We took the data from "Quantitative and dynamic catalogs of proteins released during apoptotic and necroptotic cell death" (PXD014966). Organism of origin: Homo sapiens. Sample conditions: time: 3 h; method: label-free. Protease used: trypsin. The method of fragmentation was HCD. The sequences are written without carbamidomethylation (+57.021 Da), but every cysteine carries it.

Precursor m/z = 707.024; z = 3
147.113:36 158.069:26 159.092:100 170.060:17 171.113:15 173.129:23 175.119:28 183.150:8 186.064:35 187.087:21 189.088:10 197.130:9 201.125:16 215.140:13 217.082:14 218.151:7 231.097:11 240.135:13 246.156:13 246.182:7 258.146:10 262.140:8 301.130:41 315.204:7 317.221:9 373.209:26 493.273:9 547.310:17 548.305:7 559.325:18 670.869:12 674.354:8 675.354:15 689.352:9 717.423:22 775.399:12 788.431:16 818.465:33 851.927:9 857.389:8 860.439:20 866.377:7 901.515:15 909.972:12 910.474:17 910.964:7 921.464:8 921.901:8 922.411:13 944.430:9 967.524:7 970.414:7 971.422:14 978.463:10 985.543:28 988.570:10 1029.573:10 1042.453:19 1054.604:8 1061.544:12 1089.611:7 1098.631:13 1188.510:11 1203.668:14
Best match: GGWVDTYHNTGITGITEAVK
Chance of being right: 0.90
Modifications: none
Elemental formula: C94H143N25O31
Calculated monoisotopic mass: 2118.0382 Da
Share of listed intensity explained: 41%
Cleavages seen: 13 of 19
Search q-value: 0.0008
From protein: Ubiquitin-like-conjugating enzyme ATG3 (ATG3, Q9NT62)
Protein positions: 105-124
Protein's organism: Homo sapiens
Peptide ends: one end was not made by the enzyme
Peak labels:
147.113	y1+
246.182	y2+
317.221	y3+
547.310	y5+
717.423	y7+
818.465	y8+
988.570	y10+
1089.611	y11+
1203.668	y12+
670.869	y13++
860.439	y16++
909.972	y17++
301.130	b3+
1188.510	b11+
851.927	y16-NH3++
978.463	b19-NH3++
373.209	int(TGIT)
159.092	Imm-W
910.474	y17++ M+1